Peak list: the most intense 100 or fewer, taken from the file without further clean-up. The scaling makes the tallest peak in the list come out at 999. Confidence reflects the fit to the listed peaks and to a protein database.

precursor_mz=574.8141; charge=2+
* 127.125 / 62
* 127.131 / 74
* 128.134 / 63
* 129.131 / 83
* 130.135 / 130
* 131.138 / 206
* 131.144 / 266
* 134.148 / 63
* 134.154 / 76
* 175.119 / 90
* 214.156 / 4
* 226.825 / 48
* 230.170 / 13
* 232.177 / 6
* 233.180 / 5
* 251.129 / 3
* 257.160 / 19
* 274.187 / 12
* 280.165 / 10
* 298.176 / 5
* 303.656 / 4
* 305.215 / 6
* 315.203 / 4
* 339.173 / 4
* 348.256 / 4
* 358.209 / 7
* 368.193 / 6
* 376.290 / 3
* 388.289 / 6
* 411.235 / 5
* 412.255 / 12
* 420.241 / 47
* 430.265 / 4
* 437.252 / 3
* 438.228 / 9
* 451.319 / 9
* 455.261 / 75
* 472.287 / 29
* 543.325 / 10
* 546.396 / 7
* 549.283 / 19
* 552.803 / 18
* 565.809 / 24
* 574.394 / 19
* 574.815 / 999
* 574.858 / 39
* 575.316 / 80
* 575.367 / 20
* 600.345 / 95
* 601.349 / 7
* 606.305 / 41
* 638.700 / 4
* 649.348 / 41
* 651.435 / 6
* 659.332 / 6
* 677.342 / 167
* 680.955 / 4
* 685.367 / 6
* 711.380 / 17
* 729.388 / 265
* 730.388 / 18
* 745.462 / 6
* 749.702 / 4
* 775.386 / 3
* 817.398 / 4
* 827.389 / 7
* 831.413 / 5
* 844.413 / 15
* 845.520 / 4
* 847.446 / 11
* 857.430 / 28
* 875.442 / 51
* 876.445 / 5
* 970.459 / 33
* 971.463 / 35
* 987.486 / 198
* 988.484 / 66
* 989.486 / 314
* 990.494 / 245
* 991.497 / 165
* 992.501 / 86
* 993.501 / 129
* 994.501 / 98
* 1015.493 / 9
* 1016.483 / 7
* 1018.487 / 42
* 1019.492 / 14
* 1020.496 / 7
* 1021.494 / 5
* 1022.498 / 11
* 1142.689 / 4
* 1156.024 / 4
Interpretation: (+304.21)-DEGAPTVR
Estimated probability: 99%
Mods: a TMTpro tag on the N-terminus
Chemical formula: C42[13C]7H82N12[15N]2O17
Calculated mass: 1147.6158 Da
Precursor mass error: -1.9 ppm
Backbone bonds with an ion: 6 of 7
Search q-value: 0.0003
Organism: Bdellovibrio bacteriovorus
Assigned peaks: reporter ion (127.125); reporter ion (127.131); reporter ion (128.134); reporter ion (129.131); reporter ion (130.135); reporter ion (131.138); reporter ion (131.144); reporter ion (134.148); reporter ion (134.154); y1 (175.119); y2-NH3 (257.160); y2 (274.187); int. PTV-H2O (280.165); int. PTV (298.176); cleaved tag (305.215); y3-NH3 (358.209); b1 (420.241); y4-NH3 (455.261); y4 (472.287); y5 (543.325); b2 (549.283); precursor-H2O(2+) (565.809); precursor(2+) (574.815); precursor(2+) iso1 (575.316); y6 (600.345); y6 iso1 (601.349); b3 (606.305); a4 (649.348); b4-H2O (659.332); b4 (677.342); y7-H2O (711.380); y7 (729.388); y7 iso1 (730.388); a6 (847.446); b6-H2O (857.430); b6 (875.442); b6 iso1 (876.445)

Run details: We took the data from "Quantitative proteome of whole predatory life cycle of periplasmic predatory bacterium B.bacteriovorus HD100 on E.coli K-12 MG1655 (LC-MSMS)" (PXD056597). The sample was taken from Bdellovibrio bacteriovorus HD100. The sample: strain: HD100 and K-12 MG1655; material: cell pellet; genotype: wild type; medium: Ca/HEPES buffer. Peptides were generated by digestion with trypsin. Spectra from Orbitrap Fusion Lumos.